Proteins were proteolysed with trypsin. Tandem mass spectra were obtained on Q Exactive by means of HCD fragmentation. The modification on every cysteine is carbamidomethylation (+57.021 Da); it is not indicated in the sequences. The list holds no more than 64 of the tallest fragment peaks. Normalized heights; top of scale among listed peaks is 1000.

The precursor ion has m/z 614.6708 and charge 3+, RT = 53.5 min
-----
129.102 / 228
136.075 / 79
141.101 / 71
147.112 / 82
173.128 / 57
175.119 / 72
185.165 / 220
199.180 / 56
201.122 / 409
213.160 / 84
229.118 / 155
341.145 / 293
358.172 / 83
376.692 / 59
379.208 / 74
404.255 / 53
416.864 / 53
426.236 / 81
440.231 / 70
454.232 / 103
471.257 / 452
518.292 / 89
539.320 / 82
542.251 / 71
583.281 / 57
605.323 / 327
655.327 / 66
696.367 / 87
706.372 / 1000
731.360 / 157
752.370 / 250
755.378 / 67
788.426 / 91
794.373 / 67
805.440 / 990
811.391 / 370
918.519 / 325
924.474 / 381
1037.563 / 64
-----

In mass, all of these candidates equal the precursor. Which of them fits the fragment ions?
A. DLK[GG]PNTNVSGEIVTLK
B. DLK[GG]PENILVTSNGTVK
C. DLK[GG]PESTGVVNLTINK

The answer is DLK[GG]PENILVTSNGTVK, option B. b and y ions matched to peaks: 3 for A, 12 for B and 3 for C.

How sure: 0.99
Assigned peaks: 147.11 is y1 | 404.26 is y4 | 518.29 is y5 | 605.32 is y6 | 706.37 is y7 | 805.44 is y8 | 918.52 is y9 | 229.12 is b2 | 471.26 is b3 | 811.39 is b6 | 924.47 is b7 | 1037.56 is b8 | 129.10 is y1-H2O | 454.23 is b3-NH3 | 794.37 is b6-NH3 | 201.12 is a2 | 185.17 is int LV-CO | 213.16 is int LV | 341.15 is int PEN | 583.28 is int K[GG]PEN